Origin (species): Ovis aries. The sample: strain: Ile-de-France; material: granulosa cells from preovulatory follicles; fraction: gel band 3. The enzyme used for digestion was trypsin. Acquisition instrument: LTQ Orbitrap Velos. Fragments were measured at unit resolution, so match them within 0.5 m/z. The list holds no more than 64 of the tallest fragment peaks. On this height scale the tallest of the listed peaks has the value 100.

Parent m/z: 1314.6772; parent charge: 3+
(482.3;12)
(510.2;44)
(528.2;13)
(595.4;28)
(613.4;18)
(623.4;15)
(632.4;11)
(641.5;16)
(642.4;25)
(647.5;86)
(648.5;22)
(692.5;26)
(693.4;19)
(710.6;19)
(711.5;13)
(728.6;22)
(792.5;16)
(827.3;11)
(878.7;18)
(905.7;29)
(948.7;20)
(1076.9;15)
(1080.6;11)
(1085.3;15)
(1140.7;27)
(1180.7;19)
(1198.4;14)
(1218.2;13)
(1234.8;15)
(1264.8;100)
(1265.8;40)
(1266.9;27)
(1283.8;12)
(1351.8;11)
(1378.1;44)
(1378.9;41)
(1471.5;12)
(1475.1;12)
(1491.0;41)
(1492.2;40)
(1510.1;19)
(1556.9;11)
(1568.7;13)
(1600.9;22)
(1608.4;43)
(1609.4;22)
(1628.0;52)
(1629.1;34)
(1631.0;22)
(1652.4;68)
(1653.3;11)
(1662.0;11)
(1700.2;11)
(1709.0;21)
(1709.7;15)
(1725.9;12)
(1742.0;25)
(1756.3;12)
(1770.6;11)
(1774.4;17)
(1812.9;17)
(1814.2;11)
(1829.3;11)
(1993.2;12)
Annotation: [(647.5, "y5"), (948.7, "y8"), (1264.8, "y11"), (1378.1, "y12"), (1491.0, "y13"), (1628.0, "y14"), (1085.3, "y19²⁺"), (1234.8, "y21²⁺"), (641.5, "b6"), (728.6, "b7"), (1471.5, "y25-H2O²⁺"), (623.4, "b6-H2O"), (1080.6, "b11-NH3"), (1180.7, "b12-H2O"), (1076.9, "y9 or y19-NH3²⁺"), (648.5, "y5+i"), (1265.8, "y11+i"), (1378.9, "y12+i"), (1492.2, "y13+i"), (1629.1, "y14+i")]
Best match: EGFGHLSPTGNTEFWLGNEKIHLISTQSTIPYVLR
Confidence: highly likely, 90%
Runners-up: nothing close
Calculated monoisotopic mass: 3941.0112 Da
Measured neutral mass: 3941.010 Da
Order not fixed by the main ion series: E1-L6, P8-F14, W15-L16, G17-I21, S25-Q27, S28-I30, P31-R35